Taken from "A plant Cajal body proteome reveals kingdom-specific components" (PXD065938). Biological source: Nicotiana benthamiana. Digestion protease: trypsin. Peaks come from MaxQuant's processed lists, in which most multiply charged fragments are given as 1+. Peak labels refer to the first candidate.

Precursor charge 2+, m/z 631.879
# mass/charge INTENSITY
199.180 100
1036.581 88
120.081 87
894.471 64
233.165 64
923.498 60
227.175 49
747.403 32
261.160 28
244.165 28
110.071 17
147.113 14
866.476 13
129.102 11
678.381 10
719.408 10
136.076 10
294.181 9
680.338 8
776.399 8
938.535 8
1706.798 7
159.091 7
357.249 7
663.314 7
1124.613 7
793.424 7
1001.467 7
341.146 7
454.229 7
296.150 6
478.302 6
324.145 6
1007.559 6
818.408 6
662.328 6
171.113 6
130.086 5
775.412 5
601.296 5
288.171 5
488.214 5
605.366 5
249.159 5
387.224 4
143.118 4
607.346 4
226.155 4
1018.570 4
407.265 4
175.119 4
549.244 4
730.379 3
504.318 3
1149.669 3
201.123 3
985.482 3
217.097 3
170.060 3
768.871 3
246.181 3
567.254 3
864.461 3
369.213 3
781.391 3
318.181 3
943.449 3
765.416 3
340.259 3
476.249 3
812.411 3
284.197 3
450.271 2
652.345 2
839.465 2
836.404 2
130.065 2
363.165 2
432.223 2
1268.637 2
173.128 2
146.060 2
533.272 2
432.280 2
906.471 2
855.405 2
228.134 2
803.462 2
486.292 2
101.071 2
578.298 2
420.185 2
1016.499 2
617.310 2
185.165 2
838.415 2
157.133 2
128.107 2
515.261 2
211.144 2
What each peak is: 147.113 = y1+ +K | 244.165 = y2+ +P | 357.249 = y3+ +L | 504.318 = y4+ +F | 605.366 = y5+ +T | 719.408 = y6+ +N | 866.476 = y7+ +F | 923.498 = y8+ +G | 1036.581 = y9+ +L | 1149.669 = y10+ +I | 227.175 = b2+ +LI | 340.259 = b3+ +L | 129.102 = y1-H2O+ | 130.086 = y1-NH3+ | 226.155 = y2-H2O+ | 294.181 = y5-H2O++ | 906.471 = y8-NH3+ | 1018.570 = y9-H2O+ | 199.180 = a2+ | 143.118 = internal LG-CO | 171.113 = internal LG | 211.144 = internal LP | 233.165 = internal FL-CO | 261.160 = internal FL | 284.197 = internal ILG | 318.181 = internal LGF | 363.165 = internal FNT | 420.185 = internal GFNT | 432.223 = internal LGFN | 476.249 = internal NTFL | 120.081 = imm F
Peptide call: LILGFNTFLPK [99%]
Mods: none | Chemical formula: C63H99N13O14 | Intensity explained: 62% | Bonds covered: 10 of 10 | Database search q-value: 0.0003 | Neutral mass: 1261.743 Da